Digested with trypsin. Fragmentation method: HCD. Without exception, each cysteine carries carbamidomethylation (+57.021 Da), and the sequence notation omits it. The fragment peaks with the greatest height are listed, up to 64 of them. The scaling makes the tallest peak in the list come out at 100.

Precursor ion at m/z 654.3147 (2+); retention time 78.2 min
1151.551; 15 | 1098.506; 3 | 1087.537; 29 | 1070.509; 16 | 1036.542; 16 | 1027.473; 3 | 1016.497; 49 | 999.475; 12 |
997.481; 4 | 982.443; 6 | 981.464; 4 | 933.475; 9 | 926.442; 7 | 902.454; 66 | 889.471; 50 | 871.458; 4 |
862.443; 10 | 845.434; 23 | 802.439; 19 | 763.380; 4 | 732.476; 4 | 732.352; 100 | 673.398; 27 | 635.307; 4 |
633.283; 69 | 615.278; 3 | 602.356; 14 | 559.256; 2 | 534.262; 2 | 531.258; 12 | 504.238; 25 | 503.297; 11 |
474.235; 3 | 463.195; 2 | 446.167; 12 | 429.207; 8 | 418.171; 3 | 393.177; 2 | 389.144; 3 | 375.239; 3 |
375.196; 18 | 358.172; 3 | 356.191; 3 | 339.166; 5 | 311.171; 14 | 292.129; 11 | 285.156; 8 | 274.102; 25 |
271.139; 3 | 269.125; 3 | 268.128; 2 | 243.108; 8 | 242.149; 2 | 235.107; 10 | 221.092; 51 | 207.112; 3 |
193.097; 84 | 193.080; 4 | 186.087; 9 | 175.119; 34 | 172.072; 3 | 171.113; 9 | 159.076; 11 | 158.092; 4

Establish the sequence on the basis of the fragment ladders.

The precursor at m/z 654.3147 with charge 2+ has a neutral mass of 1306.615 Da.

y series | from C-terminus | start H2O + H+ (19.018):
y1 175.119: +156.101 = R
y3 375.196: +200.077 = a mass that would fit A + E
y4 504.238: +129.042 = E
y5 633.283: +129.045 = E
y6 732.352: +99.069 = V
y7 845.434: +113.082 = L/I
y8 902.454: +57.020 = G
y9 1016.497: +114.043 = N
y10 1087.537: +71.040 = A
Subtracting the last y ion from MH+: 220.09 = a mass that would fit G + Y

For the b series, read from the N-terminus and start from a proton (1.007):
b2 221.092: +220.085 = a mass that would fit G + Y
b3 292.129: +71.037 = A
b5 463.195: +171.066 = a mass that would fit G + N

Partial sequence: {220.085}ANGLVEE{200.077}R. L stands for leucine or isoleucine, which have the same mass.

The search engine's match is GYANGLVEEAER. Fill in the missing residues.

The gap of 220.085 is GY, calculated 220.085.
The gap of 200.077 is AE, calculated 200.080.
Peptide mass: 1306.615 Da (calculated).

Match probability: 99%
Matched peaks:
  732.35 y6
  193.10 a2
  633.28 y5
  902.45 y8
  221.09 b2
  1016.50 y9
  175.12 y1
  1087.54 y10
  504.24 y4
  845.43 y7
  375.20 y3
  1070.51 y10-NH3
  446.17 b5-NH3
  999.48 y9-NH3
  292.13 b3
  235.11 int(YA)
  171.11 int(GL)
  186.09 int(AN)
  285.16 int(NGL)
  243.11 int(ANG)
  158.09 y1-NH3
  207.11 int(YA-CO)
  389.14 b4-NH3
  172.07 int(NG)
  615.28 y5-H2O
  356.19 int(ANGL)
  358.17 y3-NH3
  463.20 b5